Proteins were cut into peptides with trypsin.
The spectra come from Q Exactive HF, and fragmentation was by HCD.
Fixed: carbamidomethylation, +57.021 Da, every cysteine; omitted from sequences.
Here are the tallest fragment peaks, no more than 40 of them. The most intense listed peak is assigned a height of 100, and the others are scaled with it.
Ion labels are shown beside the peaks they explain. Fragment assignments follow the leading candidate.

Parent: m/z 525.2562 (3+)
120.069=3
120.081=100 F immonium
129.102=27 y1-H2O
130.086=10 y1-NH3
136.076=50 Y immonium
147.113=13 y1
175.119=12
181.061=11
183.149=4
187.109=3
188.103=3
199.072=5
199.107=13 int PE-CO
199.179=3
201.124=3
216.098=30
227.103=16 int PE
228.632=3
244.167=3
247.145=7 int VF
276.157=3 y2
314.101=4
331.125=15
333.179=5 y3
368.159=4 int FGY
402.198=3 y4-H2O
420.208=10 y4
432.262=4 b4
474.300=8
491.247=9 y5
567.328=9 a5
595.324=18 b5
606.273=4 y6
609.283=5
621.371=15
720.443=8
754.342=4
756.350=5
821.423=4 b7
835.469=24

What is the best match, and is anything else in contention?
{"KVFGYPEFDASGEK": "99%"}
Probably mixed in: SQDVFTVVR (2+, m/z 525.78): y1 175.119, b2 216.098, b3 331.125, y5 621.371, y6 720.443, y7 835.469